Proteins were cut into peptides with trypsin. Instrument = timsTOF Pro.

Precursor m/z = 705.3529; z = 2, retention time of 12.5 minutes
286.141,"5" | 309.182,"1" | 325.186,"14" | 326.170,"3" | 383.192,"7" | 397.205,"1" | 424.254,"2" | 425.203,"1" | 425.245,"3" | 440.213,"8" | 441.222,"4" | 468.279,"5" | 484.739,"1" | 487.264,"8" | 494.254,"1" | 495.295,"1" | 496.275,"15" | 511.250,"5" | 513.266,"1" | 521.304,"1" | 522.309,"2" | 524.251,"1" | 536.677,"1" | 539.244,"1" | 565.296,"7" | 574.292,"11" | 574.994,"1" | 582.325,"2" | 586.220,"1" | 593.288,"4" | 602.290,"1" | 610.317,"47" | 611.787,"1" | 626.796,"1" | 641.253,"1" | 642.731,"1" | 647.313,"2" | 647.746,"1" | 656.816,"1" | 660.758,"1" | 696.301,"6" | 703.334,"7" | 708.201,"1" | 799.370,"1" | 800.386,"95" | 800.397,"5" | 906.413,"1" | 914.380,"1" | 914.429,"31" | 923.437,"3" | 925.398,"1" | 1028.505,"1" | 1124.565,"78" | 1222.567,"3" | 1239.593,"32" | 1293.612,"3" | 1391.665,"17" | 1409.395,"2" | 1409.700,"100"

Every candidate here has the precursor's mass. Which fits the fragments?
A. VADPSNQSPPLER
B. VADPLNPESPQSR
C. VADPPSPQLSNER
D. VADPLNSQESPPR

B = VADPLNPESPQSR. The b and y ions that match come to 5 for A, 12 for B, 4 for C and 8 for D.

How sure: firm, 99%
Peak annotations:
286.141 → b3
325.186 → int PLN
326.170 → int DPL
383.192 → b4
397.205 → int ADPL
440.213 → int DPLN
468.279 → a5
487.264 → y4
496.275 → b5
539.244 → int PESPQ
574.292 → y5
582.325 → a6
593.288 → b6-NH3
610.317 → b6
611.787 → y11-NH3++
703.334 → y6
800.386 → y7
906.413 → b9-NH3
914.429 → y8
923.437 → b9
1124.565 → y10
1222.567 → y11-NH3
1239.593 → y11
1293.612 → y12-NH3
1409.700 → precursor